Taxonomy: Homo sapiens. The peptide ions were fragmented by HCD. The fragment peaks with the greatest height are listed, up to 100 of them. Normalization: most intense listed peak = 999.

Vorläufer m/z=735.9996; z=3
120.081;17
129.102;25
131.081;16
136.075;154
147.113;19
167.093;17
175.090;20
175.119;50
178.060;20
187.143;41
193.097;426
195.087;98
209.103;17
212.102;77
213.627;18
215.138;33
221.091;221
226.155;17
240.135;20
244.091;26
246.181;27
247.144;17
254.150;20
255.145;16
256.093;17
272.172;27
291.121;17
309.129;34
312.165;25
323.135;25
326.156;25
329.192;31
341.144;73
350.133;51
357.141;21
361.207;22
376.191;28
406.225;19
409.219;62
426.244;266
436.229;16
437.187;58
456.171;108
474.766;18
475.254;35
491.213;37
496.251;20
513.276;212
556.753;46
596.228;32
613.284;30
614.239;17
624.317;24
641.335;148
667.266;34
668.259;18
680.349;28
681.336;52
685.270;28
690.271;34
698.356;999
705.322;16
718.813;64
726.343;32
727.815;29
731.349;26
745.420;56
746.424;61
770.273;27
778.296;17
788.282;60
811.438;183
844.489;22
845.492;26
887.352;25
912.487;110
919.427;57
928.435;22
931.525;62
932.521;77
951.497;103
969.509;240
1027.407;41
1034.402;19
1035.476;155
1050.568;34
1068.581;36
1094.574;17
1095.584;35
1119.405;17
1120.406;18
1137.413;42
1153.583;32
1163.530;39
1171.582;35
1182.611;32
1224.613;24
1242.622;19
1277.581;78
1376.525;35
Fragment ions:
175.119,y1 +R
272.172,y2 +P
329.192,y3 +G
426.244,y4 +P
213.627,y4++
513.276,y5 +S
641.335,y6 +Q
698.356,y7 +G
811.438,y8 +L
406.225,y8++
912.487,y9 +T
969.509,y10 +G
1068.581,y11 +V
1137.413,b10
255.145,y2-NH3
312.165,y3-NH3
409.219,y4-NH3
496.251,y5-NH3
680.349,y7-H2O
681.336,y7-NH3
951.497,y10-H2O
1050.568,y11-H2O
1119.405,b10-H2O
187.143,internal TL-CO
212.102,internal PN
215.138,internal TL
244.091,internal NE
323.135,internal EPN-H2O
341.144,internal EPN
456.171,internal PNED
614.239,internal PNEDGT
136.075,imm(Y)
1120.406,b10-H2O iso1
Peptide: YEPNEDGTAC[Carbamidomethyl]VGTLGQSPGPR at M+1
How sure: fairly high
Elemental formula: C91H141N27O35S
Share of listed intensity explained: 54%
Cleavages seen: 11 of 20
Protein match: Cartilage acidic protein 1 (CRTAC1, Q9NQ79)
Residues: 596-616
Order not shown by the fragments: Y1-C10